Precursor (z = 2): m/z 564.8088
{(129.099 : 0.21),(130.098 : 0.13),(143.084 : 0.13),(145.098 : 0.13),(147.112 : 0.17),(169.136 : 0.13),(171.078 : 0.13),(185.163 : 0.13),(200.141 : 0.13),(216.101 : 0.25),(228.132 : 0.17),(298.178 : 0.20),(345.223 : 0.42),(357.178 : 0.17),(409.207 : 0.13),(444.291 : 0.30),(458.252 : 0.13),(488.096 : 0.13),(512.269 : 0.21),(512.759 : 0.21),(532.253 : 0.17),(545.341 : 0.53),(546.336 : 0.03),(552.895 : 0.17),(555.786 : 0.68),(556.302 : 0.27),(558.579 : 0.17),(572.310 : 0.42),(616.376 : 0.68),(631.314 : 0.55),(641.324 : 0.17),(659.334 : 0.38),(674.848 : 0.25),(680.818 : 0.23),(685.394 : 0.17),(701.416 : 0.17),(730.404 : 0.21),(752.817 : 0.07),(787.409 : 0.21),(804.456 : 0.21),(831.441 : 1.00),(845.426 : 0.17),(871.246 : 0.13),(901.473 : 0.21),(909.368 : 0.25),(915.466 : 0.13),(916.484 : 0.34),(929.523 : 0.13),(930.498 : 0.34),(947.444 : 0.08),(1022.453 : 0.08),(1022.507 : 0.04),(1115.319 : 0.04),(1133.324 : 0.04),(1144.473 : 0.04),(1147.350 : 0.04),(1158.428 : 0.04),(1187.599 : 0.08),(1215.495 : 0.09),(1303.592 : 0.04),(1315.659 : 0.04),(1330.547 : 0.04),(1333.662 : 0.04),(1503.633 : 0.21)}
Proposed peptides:
#1 TPVTVVC[Carbamidomethyl]AGPK: 98%
Mods: carbamidomethylation on C7 | Share of listed intensity explained: 22% | Bonds covered: 6 of 10 | Residues the ladder does not order: T1-P2, C7-P10
Peak identities:
{(129.099 : 0.21) [?],(130.098 : 0.13) [?],(143.084 : 0.13) [?],(145.098 : 0.13) [?],(147.112 : 0.17) [y1],(169.136 : 0.13) [?],(171.078 : 0.13) [?],(185.163 : 0.13) [?],(200.141 : 0.13) [?],(216.101 : 0.25) [?],(228.132 : 0.17) [?],(298.178 : 0.20) [b3],(345.223 : 0.42) [?],(357.178 : 0.17) [?],(409.207 : 0.13) [?],(444.291 : 0.30) [?],(458.252 : 0.13) [?],(488.096 : 0.13) [?],(512.269 : 0.21) [?],(512.759 : 0.21) [?],(532.253 : 0.17) [y5],(545.341 : 0.53) [?],(546.336 : 0.03) [?],(552.895 : 0.17) [?],(555.786 : 0.68) [?],(556.302 : 0.27) [prec-NH3^2],(558.579 : 0.17) [?],(572.310 : 0.42) [?],(616.376 : 0.68) [?],(631.314 : 0.55) [y6],(641.324 : 0.17) [?],(659.334 : 0.38) [?],(674.848 : 0.25) [?],(680.818 : 0.23) [?],(685.394 : 0.17) [?],(701.416 : 0.17) [?],(730.404 : 0.21) [y7],(752.817 : 0.07) [?],(787.409 : 0.21) [?],(804.456 : 0.21) [?],(831.441 : 1.00) [y8],(845.426 : 0.17) [?],(871.246 : 0.13) [?],(901.473 : 0.21) [?],(909.368 : 0.25) [?],(915.466 : 0.13) [?],(916.484 : 0.34) [?],(929.523 : 0.13) [?],(930.498 : 0.34) [y9],(947.444 : 0.08) [?],(1022.453 : 0.08) [?],(1022.507 : 0.04) [?],(1115.319 : 0.04) [?],(1133.324 : 0.04) [?],(1144.473 : 0.04) [?],(1147.350 : 0.04) [?],(1158.428 : 0.04) [?],(1187.599 : 0.08) [?],(1215.495 : 0.09) [?],(1303.592 : 0.04) [?],(1315.659 : 0.04) [?],(1330.547 : 0.04) [?],(1333.662 : 0.04) [?],(1503.633 : 0.21) [?]}

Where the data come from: Recorded for this sample: organism: Schwanniomyces etchellsii; strain: CECT 11406; material: yeast cells. The digest was prepared with trypsin. Run on TripleTOF 6600+.